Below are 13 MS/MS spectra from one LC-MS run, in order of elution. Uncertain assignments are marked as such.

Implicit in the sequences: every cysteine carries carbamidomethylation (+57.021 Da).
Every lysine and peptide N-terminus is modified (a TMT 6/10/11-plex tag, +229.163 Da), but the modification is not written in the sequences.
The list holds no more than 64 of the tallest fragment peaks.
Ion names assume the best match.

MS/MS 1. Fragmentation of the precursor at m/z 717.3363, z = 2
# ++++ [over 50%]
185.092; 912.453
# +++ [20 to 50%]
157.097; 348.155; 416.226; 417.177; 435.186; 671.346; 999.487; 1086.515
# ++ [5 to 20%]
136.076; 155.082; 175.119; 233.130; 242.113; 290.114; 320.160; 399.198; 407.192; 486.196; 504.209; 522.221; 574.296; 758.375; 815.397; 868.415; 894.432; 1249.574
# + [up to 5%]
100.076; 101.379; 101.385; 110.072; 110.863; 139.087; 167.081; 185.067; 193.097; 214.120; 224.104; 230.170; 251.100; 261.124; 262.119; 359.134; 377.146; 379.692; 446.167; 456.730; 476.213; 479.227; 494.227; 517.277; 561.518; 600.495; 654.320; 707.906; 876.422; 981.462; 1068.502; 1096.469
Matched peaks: no ion series assigned
Ranked matches: not identified

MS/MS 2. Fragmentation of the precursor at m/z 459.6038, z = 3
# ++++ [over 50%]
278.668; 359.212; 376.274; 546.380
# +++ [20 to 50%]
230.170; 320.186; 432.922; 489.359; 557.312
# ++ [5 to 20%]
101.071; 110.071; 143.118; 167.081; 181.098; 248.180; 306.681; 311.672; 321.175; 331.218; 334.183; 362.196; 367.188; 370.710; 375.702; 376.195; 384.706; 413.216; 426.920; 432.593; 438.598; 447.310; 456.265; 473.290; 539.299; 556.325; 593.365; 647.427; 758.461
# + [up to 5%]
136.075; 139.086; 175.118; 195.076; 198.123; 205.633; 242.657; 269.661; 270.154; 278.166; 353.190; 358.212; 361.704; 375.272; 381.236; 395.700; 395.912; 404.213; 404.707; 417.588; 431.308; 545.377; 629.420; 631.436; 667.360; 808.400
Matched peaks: no ion series assigned
Ranked matches: no peptide assigned

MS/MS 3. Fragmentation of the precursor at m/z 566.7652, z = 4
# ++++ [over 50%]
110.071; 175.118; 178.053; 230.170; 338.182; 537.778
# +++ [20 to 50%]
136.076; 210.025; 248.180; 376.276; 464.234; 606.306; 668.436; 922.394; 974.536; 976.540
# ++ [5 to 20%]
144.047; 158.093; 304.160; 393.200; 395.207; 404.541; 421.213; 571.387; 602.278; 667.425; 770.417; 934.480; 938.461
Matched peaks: no ion series assigned
Ranked matches: unassigned

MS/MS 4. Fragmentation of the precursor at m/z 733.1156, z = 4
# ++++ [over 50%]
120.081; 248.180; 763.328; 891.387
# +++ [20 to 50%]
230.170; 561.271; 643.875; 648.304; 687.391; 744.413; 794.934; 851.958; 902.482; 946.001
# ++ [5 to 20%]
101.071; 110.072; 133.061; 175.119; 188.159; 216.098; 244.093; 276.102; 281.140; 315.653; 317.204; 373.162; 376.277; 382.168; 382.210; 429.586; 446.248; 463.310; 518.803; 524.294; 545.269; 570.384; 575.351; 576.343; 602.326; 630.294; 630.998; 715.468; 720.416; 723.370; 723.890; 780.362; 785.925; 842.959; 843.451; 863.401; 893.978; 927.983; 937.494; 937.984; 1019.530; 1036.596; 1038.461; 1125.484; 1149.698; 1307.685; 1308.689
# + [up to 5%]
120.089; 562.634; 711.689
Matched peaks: no ion series assigned
Ranked matches: unassigned

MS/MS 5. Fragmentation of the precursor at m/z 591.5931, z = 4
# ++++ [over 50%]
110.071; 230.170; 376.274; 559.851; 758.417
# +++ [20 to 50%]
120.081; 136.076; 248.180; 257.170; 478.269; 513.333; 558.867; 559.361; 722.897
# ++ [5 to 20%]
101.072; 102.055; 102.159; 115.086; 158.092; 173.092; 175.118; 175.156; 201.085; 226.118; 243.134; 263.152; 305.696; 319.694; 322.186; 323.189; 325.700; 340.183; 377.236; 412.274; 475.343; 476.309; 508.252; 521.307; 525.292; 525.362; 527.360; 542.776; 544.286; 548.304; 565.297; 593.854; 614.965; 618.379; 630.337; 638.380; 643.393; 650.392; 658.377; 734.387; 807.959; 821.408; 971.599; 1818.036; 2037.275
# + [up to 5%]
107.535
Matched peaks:
ion	m/z
y1	376.274
y2	513.333
y2++	257.170
y3	650.392
y3++	325.700
b6++	593.854
b7++	658.377
b8++	722.897
b9++	758.417
imm. E	102.055
imm. H	110.071
cleaved tag	230.170
Ranked matches:
1. KEELEVEEAVVHHK | 0.98
Molecular formula: C97[13C]12H178N23[15N]3O31

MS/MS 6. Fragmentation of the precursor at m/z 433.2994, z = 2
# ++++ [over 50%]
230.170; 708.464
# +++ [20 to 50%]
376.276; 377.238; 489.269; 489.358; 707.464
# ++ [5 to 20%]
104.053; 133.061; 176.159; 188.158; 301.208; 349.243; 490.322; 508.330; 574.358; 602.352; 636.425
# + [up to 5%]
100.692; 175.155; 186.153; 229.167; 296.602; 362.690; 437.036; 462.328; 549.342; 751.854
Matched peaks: no ion series assigned
Ranked matches: no confident match

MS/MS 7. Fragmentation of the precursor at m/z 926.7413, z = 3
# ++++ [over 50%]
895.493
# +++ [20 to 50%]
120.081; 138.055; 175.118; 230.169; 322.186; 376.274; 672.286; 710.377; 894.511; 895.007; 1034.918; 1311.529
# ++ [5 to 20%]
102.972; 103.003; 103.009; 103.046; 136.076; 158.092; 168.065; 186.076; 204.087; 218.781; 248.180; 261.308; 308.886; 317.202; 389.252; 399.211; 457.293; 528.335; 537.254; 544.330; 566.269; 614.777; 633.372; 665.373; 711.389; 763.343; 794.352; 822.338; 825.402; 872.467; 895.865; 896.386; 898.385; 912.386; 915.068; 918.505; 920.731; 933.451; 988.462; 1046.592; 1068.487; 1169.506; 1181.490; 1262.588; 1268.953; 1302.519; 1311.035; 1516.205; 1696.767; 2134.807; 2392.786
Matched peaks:
ion	m/z
y1	175.118
y3	389.252
y6	710.377
y7	825.402
y8	988.462
b1	317.202
b5	794.352
b8++	614.777
b9++	672.286
b12++	822.338
b13++	895.865
b15++	1034.918
y1-NH3	158.092
prec-H2O+++	920.731
imm. F	120.081
imm. Y	136.076
cleaved tag	230.169
Ranked matches:
1. STECSYRDDEGNFYDFSSLTR | 0.98
Molecular formula: C115[13C]4H173N30[15N]O44S

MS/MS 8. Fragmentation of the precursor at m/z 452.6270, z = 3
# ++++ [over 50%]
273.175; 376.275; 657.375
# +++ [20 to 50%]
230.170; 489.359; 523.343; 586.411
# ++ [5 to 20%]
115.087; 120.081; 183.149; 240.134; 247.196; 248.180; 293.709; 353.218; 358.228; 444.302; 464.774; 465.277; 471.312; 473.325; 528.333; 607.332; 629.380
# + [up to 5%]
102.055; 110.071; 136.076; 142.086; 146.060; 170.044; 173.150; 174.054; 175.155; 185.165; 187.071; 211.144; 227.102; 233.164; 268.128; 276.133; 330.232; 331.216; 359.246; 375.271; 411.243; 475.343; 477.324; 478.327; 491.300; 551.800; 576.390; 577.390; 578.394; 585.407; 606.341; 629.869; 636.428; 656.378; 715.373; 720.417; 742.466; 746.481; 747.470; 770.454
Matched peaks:
ion	m/z
y1	376.275
y2	489.359
y3	586.411
y3++	293.709
b1	358.228
b2	471.312
b3	528.333
b4	657.375
b5	770.454
y1-NH3	359.246
a1	330.232
a4	629.380
a5	742.466
int IP-CO	183.149
int GE	187.071
int IP	211.144
imm. E	102.055
cleaved tag	230.170
Ranked matches:
1. QLGEIPIK | 0.95
Molecular formula: C57[13C]8H112N12[15N]2O16

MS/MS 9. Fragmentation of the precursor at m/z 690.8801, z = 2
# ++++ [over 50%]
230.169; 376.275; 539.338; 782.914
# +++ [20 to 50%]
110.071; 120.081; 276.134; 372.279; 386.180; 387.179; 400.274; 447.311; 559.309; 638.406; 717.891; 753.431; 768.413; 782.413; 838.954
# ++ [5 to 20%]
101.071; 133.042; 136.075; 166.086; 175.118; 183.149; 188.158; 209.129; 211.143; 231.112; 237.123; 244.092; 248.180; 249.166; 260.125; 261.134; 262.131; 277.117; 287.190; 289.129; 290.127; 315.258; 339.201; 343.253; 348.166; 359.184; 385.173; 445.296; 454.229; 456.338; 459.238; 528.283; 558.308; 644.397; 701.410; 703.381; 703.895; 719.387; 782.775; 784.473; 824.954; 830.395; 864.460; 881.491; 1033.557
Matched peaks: no ion series assigned
Ranked matches: no reliable match

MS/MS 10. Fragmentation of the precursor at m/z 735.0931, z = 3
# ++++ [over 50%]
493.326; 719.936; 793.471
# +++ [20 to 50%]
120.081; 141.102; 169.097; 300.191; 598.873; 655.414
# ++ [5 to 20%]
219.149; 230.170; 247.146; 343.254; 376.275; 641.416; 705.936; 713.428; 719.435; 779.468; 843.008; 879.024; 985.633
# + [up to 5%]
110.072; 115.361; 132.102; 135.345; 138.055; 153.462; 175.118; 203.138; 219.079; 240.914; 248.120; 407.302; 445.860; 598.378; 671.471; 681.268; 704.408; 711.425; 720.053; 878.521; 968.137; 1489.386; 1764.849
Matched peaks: no ion series assigned
Ranked matches: not identified

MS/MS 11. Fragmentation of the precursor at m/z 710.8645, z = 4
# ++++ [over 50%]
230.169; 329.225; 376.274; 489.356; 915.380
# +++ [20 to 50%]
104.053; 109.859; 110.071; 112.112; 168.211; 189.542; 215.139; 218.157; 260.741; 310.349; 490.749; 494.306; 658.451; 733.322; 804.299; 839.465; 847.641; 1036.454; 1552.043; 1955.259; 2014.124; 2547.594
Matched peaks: no ion series assigned
Ranked matches: no peptide assigned

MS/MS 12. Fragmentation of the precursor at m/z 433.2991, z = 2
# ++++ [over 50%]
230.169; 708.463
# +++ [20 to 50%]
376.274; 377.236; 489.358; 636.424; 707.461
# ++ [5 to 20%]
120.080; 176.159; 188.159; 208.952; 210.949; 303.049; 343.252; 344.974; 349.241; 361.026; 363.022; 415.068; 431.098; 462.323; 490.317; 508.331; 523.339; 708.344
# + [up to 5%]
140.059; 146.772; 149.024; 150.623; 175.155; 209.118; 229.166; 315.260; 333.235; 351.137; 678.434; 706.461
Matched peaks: no ion series assigned
Ranked matches: unassigned

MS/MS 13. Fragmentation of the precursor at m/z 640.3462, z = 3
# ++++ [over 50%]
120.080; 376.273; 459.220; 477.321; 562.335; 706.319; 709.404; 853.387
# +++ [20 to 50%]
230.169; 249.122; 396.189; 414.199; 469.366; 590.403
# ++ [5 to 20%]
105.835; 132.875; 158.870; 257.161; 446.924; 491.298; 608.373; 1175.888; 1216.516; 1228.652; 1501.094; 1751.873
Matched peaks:
ion	m/z
y1	376.273
y2	477.321
y3	590.403
b4	706.319
b5	853.387
b8	1216.516
int FT	249.122
int FFT	396.189
imm. F	120.080
cleaved tag	230.169
Ranked matches:
1. DMTEFFTDLITK | 0.95
Molecular formula: C82[13C]8H141N15[15N]2O26S

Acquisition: Organism: Gallus gallus. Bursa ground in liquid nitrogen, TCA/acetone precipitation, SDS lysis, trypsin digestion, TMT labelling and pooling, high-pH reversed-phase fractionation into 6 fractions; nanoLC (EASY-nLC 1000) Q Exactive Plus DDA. Sample details: strain: specific-pathogen-free chicken; material: bursa of Fabricius; fraction: 5. The enzyme used for digestion was trypsin. The instrument was Q Exactive Plus, and the fragmentation method was HCD.